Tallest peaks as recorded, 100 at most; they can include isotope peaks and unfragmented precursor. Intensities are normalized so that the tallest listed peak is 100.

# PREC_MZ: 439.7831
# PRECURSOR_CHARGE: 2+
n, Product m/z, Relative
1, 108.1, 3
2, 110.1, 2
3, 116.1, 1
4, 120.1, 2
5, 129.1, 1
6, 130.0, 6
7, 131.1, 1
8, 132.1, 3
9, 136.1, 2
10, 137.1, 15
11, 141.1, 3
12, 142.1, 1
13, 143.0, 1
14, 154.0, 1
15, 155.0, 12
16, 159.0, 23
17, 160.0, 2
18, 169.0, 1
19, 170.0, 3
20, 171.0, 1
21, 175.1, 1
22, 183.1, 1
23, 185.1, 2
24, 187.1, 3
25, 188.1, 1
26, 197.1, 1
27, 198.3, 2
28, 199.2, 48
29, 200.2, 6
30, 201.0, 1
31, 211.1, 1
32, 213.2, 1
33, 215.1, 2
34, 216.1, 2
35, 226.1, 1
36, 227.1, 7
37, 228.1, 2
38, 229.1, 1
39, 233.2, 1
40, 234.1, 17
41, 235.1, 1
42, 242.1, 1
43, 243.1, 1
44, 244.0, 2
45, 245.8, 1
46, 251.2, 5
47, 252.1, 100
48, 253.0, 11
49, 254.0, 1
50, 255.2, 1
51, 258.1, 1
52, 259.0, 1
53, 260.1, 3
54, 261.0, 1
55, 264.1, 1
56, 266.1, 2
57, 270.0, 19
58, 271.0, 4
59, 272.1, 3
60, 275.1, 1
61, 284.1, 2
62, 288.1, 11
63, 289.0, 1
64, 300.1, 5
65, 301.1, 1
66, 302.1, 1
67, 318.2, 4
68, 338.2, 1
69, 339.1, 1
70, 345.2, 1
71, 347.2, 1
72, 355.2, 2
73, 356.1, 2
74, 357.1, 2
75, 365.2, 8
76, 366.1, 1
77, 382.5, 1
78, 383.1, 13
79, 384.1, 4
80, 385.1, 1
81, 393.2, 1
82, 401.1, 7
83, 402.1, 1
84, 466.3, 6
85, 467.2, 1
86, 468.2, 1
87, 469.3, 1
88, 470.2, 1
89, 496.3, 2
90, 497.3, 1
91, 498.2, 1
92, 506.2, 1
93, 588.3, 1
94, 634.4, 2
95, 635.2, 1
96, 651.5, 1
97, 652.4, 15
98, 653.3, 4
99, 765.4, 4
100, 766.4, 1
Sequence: LLWTIPK(+8) (secure)
Mods: a heavy SILAC label on K7; Molecular formula: C38[13C]6H71N7[15N]2O9; Precursor mass error: -0.0 ppm; Share of listed intensity explained: 61%; Bond coverage: 6 of 6; From protein: Rho GTPase-activating protein 18 (ARHGAP18, Q8N392); Protein positions: 521-527; Stretches of unproven order: none
Ion assignments: 137.1 y1-H2O, 155.0 y1, 159.0 W immonium, 199.2 a2, 227.1 b2, 234.1 y2-H2O, 252.1 y2, 365.2 y3, 366.1 y3+i, 383.1 y6²⁺, 466.3 y4, 467.2 y4+i, 496.3 b4-H2O, 497.3 b4-H2O+i, 652.4 y5, 653.3 y5+i, 765.4 y6, 766.4 y6+i

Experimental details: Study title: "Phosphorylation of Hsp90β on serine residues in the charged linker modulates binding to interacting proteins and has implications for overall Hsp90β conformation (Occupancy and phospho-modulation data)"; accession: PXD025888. Sample source (organism): Homo sapiens. Acquisition was done on Orbitrap Fusion. MS2 resolution: low (0.5 m/z tolerance).